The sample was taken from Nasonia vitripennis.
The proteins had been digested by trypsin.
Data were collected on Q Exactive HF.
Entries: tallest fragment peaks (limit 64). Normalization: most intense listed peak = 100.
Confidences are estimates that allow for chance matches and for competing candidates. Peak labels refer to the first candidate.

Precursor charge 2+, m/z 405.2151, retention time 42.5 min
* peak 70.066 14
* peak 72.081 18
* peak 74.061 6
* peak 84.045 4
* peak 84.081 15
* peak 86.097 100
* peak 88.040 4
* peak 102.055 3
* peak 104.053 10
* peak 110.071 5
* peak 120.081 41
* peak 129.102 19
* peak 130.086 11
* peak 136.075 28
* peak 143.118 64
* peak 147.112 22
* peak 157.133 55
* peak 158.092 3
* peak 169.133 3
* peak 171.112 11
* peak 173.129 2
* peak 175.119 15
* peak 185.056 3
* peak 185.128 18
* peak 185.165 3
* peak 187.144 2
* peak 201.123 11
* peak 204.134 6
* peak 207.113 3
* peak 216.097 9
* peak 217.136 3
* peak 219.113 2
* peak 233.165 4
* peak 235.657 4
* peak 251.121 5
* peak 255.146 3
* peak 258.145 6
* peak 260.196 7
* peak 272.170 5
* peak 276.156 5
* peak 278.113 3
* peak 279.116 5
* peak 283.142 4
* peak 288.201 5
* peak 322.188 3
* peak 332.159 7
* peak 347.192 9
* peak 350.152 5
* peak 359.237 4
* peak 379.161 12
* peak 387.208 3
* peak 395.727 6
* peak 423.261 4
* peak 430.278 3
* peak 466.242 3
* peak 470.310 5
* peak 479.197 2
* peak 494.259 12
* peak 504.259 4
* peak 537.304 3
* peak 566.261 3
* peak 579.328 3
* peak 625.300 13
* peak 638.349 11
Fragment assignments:
immonium L/I: 86.097
a2: 157.133
immonium F: 120.081
y1: 147.112
y1-H2O: 129.102
b2: 185.128
immonium K-NH3: 84.081
y5: 625.300
y4: 494.259
y1-NH3: 130.086
immonium M: 104.053
y3: 347.192
y2-H2O: 258.145
int MF: 279.116
int MFA: 350.152
y2: 276.156
int MF-CO: 251.121
immonium E-H2O: 84.045
immonium E: 102.055
int MFAE: 479.197
int FA: 219.113
Sequence: ALMFAEK
Chance of being right: 98%
Lower-ranked matches: none found
PTMs: none
Error: +0.4 ppm
Explained intensity: 53%
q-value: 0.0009
Source protein: Methionine--tRNA ligase, cytoplasmic (100118578, A0A7M7LKN2)
Precursor neutral mass: 808.416 Da